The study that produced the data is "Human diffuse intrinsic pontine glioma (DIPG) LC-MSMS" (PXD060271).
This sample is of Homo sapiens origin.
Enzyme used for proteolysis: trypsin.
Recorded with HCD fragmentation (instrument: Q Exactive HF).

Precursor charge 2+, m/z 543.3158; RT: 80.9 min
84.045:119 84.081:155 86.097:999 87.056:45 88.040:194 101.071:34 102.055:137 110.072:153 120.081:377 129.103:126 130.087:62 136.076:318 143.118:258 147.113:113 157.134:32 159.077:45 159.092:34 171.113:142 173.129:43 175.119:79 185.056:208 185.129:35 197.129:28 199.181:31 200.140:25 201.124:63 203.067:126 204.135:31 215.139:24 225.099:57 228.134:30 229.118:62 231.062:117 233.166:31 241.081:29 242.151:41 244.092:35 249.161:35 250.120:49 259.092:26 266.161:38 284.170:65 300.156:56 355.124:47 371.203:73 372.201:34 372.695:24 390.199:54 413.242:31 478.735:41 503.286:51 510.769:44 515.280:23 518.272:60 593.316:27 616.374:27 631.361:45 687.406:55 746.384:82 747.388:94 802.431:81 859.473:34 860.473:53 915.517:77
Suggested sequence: AVLDALLE(cam)GK
Chance of being right: 90%
Modifications: carbamidomethylation on E8
Precursor error: +3.9 ppm
Explained intensity: 44%
Peak assignments: 86.10: L/I immonium | 143.12: a2 | 88.04: D immonium | 84.08: K-NH3 immonium | 171.11: b2 | 129.10: y1-H2O | 147.11: y1 | 802.43: y7 | 915.52: y8 | 130.09: y1-NH3 | 300.16: internal LDA | 687.41: y6 | 390.20: y3 | 503.29: y4 | 204.14: y2 | 413.24: internal LLE(cam) | 616.37: y5